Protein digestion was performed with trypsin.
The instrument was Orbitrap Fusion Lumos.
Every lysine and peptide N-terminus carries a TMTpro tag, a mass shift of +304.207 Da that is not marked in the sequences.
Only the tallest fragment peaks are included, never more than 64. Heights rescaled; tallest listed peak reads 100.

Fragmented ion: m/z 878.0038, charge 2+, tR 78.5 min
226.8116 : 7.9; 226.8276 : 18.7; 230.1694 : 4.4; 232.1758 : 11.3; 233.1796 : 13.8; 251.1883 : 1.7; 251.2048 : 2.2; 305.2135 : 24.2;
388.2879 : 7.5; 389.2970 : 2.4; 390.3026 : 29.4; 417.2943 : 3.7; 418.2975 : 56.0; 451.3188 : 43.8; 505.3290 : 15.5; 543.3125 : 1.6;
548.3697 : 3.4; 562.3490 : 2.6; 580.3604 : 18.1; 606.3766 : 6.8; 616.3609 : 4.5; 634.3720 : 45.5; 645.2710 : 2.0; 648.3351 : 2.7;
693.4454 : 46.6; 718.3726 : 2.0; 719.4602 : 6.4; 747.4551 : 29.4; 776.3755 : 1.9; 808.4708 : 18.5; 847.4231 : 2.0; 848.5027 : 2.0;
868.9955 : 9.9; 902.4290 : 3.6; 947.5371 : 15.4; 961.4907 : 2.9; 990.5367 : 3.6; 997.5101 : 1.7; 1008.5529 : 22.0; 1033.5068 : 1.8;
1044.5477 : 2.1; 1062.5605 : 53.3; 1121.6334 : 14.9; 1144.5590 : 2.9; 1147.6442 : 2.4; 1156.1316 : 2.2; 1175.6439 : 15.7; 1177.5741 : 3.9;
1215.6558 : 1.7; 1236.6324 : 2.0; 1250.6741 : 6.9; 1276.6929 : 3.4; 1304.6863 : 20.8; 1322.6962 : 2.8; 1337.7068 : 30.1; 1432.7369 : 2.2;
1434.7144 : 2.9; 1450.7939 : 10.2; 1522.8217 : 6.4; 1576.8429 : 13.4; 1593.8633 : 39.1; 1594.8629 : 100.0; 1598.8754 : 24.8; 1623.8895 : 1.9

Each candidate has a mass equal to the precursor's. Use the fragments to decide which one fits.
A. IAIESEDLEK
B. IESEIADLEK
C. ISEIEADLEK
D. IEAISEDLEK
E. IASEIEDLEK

Select C (ISEIEADLEK). b and y ions matched in the spectrum: 10 for A, 12 for B, 16 for C, 10 for D and 10 for E.

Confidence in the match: secure
Fragment ions: 418.30 [b1], 1062.56 [b7], 693.45 [y3], 634.37 [b3], 451.32 [y1], 1337.71 [y9], 747.46 [b4], 390.30 [a1], 305.21 [tag ion], 1008.55 [y6], 1304.69 [b9], 808.47 [y4], 580.36 [y2], 1175.64 [b8], 505.33 [b2], 947.54 [b6], 1121.63 [y7], 869.00 [precursor-H2O(2+)], 1250.67 [y8], 606.38 [a3], 719.46 [a4], 616.36 [b3-H2O], 990.54 [y6-H2O], 1276.69 [a9], 562.35 [y2-H2O], 1147.64 [a8], 1044.55 [b7-H2O]